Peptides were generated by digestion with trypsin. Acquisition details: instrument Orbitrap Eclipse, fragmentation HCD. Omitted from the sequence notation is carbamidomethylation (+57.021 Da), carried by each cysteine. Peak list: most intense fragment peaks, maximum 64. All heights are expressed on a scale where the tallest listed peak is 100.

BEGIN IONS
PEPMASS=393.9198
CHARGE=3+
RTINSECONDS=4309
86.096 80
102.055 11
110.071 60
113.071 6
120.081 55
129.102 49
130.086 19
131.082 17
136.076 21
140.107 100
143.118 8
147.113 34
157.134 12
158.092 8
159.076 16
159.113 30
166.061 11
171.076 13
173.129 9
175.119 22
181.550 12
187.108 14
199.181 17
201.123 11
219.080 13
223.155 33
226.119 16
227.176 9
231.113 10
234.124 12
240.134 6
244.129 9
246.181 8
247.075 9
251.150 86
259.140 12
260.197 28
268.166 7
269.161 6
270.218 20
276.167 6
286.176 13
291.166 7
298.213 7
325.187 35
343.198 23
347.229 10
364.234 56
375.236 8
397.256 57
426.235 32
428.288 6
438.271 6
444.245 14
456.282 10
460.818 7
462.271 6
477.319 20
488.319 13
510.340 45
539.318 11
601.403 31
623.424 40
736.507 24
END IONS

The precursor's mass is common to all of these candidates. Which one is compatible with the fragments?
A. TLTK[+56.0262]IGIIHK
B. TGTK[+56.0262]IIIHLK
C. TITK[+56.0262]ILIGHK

B
Matched b and y ions by option: 3 for A, 9 for B and 1 for C.

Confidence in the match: probable, 90%
Peak assignments: imm. L/I 86.096, imm. H 110.071, y1-H2O+ 129.102, y1-NH3+ 130.086, a2+ 131.082, y1+ 147.113, b2+ 159.076, y2+ 260.197, int GTK[+56.0262]-H2O 325.187, int GTK[+56.0262] 343.198, int IIH 364.234, y3+ 397.256, b4-H2O+ 426.235, b4+ 444.245, int GTK[+56.0262]I 456.282, y7++ 460.818, int IIIH 477.319, y4+ 510.340, b5-H2O+ 539.318, y5+ 623.424, y6+ 736.507